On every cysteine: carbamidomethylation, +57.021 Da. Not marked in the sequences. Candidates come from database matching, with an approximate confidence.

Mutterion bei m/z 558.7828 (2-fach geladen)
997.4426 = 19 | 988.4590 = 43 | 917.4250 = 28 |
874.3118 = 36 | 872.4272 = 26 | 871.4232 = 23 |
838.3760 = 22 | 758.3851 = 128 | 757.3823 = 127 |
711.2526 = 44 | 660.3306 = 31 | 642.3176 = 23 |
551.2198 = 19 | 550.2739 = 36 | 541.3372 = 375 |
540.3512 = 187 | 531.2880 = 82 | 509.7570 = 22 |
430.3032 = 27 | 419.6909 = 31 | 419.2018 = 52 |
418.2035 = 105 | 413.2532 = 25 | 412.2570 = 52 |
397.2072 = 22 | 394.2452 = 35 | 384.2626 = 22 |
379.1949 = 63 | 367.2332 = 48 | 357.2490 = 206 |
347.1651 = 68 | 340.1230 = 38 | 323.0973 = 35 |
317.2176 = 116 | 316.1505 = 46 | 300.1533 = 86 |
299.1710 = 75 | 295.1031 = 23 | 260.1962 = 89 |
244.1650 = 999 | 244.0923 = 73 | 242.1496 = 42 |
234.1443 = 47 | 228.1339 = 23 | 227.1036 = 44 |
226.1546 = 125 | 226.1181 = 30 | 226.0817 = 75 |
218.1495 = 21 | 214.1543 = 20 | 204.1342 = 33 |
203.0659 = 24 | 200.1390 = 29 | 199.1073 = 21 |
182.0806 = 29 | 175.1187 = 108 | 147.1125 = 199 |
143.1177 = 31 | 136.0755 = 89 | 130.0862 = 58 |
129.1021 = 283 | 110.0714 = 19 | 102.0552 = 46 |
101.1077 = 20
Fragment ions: 147.1125 is y1 +K, 234.1443 is y2 +S, 397.2072 is y3 +Y, 917.4250 is y7, 988.4590 is y8 +A, 200.1390 is b2 +KA, 129.1021 is y1-H2O, 130.0862 is y1-NH3, 379.1949 is y3-H2O, 101.1077 is a1, 102.0552 is Imm-E, 136.0755 is Imm-Y
Best hit: KAEVEYYSK
Confidence: probable, 90%
Mods: none; Molecular formula: C51H77N11O17; Theoretical neutral mass: 1115.5499 Da; Mass error: +1.0 ppm; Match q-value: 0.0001; Precursor neutral mass: 1115.551 Da
Probably mixed in: ENNPELAGDR/2 at m/z 557.76, with 175.1187 is y1, 244.0923 is b2, 347.1651 is y3, 418.2035 is y4, 531.2880 is y5, 660.3306 is y6, 757.3823 is y7, 871.4232 is y8

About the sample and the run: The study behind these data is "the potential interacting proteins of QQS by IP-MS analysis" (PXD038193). Species of origin: Arabidopsis thaliana. Sample details: material: anthers; time: flower stage 12-15; genotype: QQS overexpression (35S:QQS-GFP); extract: anti-GFP immunoprecipitation. Protease: trypsin. The peptide ions were fragmented by HCD; the mass spectrometer was LTQ.